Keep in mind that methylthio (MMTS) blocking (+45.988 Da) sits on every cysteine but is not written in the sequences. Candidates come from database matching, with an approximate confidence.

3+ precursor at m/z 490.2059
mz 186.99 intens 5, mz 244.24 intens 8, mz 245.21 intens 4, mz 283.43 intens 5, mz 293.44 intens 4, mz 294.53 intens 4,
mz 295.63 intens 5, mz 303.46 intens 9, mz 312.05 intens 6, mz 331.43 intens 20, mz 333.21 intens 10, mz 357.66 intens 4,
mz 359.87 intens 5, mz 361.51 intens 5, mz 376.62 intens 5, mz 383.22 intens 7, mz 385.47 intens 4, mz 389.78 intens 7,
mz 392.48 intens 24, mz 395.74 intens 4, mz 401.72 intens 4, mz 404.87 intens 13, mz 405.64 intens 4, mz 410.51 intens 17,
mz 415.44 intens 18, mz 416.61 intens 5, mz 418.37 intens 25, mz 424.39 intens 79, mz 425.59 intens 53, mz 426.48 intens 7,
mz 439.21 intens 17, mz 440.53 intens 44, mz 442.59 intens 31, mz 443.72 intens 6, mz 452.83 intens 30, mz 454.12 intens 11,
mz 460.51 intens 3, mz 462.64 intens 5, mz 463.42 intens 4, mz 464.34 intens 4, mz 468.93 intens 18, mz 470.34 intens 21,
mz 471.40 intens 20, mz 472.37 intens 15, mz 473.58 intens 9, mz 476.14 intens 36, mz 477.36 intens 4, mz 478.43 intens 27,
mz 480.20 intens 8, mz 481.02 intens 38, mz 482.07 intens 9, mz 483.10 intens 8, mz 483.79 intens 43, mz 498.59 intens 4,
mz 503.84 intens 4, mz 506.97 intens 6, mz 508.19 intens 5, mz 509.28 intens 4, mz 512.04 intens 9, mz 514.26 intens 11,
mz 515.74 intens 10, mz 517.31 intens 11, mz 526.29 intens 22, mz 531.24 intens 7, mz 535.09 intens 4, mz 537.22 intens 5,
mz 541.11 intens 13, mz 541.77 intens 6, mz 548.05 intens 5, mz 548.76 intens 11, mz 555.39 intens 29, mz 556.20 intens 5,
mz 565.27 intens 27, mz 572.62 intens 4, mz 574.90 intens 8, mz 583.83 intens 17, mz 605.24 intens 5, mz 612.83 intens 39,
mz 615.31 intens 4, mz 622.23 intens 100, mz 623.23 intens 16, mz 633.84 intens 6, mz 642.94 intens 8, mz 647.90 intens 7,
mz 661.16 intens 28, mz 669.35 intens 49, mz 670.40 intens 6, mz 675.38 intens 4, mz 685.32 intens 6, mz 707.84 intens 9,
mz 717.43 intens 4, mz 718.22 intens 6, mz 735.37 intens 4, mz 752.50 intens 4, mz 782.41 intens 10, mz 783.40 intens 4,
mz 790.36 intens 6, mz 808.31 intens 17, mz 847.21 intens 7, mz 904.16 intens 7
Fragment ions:
418.37  y3 +DQR
565.27  y4 +F
622.23  y5 +G
808.31  y7 +GE
404.87  y7 2+
478.43  y8 2+ +M(ox)
383.22  b4
514.26  b5 +M
661.16  b6 +M(ox)
331.43  b6 2+
718.22  b7 +G
847.21  b8 +E
424.39  b8 2+
904.16  b9 +G
452.83  b9 2+
526.29  b10 2+ +F
583.83  b11 2+ +D
517.31  b10-H2O 2+
623.23  y5 isotope
Suggested sequence: AHSSMM(ox)GEGFDQR [70%]; or AHSSM(ox)MGEGFDQR [20%]
From protein: Phosphoglycerate kinase (BEMITA_LOCUS3246, A0A7S5HFZ0)
Taxon: Bemisia tabaci

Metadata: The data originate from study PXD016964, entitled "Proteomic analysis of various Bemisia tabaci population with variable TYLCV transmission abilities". The specimen is from Bemisia tabaci. Conditions of this sample: material: whole adult insects; medium: cotton seedlings. Digestion: trypsin. Acquisition was done on LTQ Orbitrap Velos. MS2 resolution: low (0.5 m/z tolerance).